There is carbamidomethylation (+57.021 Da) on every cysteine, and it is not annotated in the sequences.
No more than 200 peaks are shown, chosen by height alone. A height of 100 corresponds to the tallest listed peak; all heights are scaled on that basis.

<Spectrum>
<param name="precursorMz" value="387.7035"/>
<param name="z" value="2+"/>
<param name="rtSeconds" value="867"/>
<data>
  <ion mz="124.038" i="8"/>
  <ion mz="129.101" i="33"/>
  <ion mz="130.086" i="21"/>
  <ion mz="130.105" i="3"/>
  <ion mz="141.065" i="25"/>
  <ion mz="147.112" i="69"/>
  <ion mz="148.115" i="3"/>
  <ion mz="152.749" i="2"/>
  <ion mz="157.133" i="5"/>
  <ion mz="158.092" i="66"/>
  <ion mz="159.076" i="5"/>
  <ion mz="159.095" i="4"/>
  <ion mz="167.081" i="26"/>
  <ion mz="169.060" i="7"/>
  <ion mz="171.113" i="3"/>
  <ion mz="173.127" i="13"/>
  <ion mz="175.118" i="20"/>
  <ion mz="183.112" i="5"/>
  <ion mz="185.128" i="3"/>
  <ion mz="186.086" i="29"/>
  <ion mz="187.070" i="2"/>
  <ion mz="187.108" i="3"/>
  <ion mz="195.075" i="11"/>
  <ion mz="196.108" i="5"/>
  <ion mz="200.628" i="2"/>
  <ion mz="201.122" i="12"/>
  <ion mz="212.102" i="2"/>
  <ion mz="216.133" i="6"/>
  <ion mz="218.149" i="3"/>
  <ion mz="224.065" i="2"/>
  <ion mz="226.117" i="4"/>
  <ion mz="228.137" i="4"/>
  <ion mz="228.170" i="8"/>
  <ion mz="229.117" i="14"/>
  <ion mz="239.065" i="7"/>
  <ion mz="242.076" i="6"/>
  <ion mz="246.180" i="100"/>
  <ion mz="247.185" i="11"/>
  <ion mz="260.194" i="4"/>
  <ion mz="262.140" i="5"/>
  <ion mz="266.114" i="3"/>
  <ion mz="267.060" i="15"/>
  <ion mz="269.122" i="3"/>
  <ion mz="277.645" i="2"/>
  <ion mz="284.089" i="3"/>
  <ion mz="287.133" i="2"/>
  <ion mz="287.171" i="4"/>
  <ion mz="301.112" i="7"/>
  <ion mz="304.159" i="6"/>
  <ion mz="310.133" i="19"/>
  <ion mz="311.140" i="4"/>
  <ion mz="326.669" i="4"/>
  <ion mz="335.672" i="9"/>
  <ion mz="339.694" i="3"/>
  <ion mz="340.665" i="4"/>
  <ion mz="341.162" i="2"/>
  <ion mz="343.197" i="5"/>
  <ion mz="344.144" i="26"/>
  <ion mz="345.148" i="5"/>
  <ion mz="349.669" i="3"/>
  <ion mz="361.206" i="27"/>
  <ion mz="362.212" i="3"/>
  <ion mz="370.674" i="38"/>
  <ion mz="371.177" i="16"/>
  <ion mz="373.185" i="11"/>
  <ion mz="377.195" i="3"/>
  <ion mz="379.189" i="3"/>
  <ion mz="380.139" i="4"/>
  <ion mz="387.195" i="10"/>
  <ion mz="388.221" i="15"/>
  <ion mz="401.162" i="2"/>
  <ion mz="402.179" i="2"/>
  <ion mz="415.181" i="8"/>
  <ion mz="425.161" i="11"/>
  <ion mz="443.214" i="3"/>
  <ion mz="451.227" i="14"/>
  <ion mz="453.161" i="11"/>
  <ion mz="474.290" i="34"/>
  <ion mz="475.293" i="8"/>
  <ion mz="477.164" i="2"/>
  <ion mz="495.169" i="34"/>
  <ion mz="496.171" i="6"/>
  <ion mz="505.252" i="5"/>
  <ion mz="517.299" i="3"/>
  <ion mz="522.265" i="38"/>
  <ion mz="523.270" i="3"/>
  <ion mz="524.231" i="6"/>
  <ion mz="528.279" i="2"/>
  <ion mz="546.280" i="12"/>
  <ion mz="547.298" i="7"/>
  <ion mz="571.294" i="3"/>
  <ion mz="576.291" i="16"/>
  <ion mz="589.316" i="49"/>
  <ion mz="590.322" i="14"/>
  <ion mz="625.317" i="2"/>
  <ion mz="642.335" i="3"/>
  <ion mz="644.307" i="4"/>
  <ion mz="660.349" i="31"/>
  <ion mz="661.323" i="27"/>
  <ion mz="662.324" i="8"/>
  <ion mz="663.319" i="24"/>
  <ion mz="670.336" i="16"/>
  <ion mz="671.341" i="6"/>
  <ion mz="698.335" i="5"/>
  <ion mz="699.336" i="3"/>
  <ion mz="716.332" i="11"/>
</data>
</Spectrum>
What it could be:
* NADLDVK [0.99]
Calculated monoisotopic mass: 773.3919 Da; Precursor error: +0.7 ppm; Explained intensity: 49%; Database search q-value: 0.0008; Protein: Helicase ATP-binding domain-containing protein (drh-3, Q93413); Protein positions: 89-95; Taxon: Caenorhabditis elegans; Neutral mass: 773.392 Da
Assigned peaks:
147.112: y1
246.180: y2
361.206: y3
474.290: y4
589.316: y5
660.349: y6
186.086: b2
301.112: b3
129.101: y1-H2O
130.086: y1-NH3
228.170: y2-H2O
343.197: y3-H2O
169.060: b2-NH3
284.089: b3-NH3
158.092: a2
379.189: precursor-NH3²⁺
159.076: AD-CO internal
187.070: AD internal
201.122: DL-CO internal
229.117: DL internal
344.144: DLD internal
415.181: ADLD internal
443.214: DLDV internal
130.105: y1-H2O+i
148.115: y1+i
159.095: a2+i
247.185: y2+i
345.148: DLD internal+i
362.212: y3+i
475.293: y4+i
590.322: y5+i

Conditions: The sample was sourced from Caenorhabditis elegans. Experimental condition: material: embryos; treatment: heat stress (26 °C); extract: GFP-Trap immunoprecipitation. The proteins were cleaved with trypsin. The spectra come from Orbitrap Exploris 480, and fragmentation was by HCD.